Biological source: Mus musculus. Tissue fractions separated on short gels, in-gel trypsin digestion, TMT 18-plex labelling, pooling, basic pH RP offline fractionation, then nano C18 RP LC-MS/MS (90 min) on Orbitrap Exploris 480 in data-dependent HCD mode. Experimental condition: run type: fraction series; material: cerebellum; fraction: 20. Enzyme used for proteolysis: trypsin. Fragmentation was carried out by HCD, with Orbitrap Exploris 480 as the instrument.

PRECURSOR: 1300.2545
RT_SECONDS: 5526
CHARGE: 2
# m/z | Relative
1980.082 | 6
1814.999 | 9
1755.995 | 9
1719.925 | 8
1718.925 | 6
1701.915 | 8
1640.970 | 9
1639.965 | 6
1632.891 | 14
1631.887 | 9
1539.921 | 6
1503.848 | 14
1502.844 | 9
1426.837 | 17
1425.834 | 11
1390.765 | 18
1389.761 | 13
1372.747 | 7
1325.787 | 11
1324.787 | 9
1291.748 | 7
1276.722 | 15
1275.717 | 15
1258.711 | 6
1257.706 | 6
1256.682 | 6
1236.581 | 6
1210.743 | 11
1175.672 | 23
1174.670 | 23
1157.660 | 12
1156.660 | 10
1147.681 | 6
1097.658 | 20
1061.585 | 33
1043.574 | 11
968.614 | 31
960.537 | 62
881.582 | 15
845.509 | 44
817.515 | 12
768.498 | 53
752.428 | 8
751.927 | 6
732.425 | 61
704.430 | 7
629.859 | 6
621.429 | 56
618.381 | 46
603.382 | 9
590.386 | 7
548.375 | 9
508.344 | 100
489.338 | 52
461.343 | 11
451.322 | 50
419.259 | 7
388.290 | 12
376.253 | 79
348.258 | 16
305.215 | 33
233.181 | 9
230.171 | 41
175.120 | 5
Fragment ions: intact tag at 305.215, a(1) at 348.258, b(1) at 376.253, y(1) at 451.322, a(2) at 461.343, b(2) at 489.338, y(2) at 508.344, a(3) at 590.386, b(3) at 618.381, y(3) at 621.429, a(4) at 704.430, b(4) at 732.425, y(4) at 768.498, a(5) at 817.515, b(5) at 845.509, y(5) at 881.582, b(6) at 960.537, y(6) at 968.614, b(7)-H2O at 1043.574, b(7) at 1061.585, y(7) at 1097.658, b(8)-H2O at 1156.660, b(8)-H2O iso1 at 1157.660, b(8) at 1174.670, b(8) iso1 at 1175.672, y(8) at 1210.743, b(9)-H2O at 1257.706, b(9)-H2O iso1 at 1258.711, b(9) at 1275.717, b(9) iso1 at 1276.722, parent-NH3++ at 1291.748, y(9) at 1324.787, y(9) iso1 at 1325.787, b(10) at 1389.761, b(10) iso1 at 1390.765, y(10) at 1425.834, y(10) iso1 at 1426.837, b(11) at 1502.844, b(11) iso1 at 1503.848, b(12) at 1631.887, b(12) iso1 at 1632.891, y(12) at 1639.965, y(12) iso1 at 1640.970, b(13) at 1718.925, b(13) iso1 at 1719.925
Rank 1: (+304.21)-AIENIDTLTNLESLFLGK(+304.21)
Match confidence: secure, 99%
Other candidates: none
Mods: a TMTpro tag on the N-terminus and a TMTpro tag on K18; Theoretical neutral mass: 2598.4766 Da; Backbone bonds with an ion: 17 of 17; Protein's organism: Mus musculus; Order taken from the database: none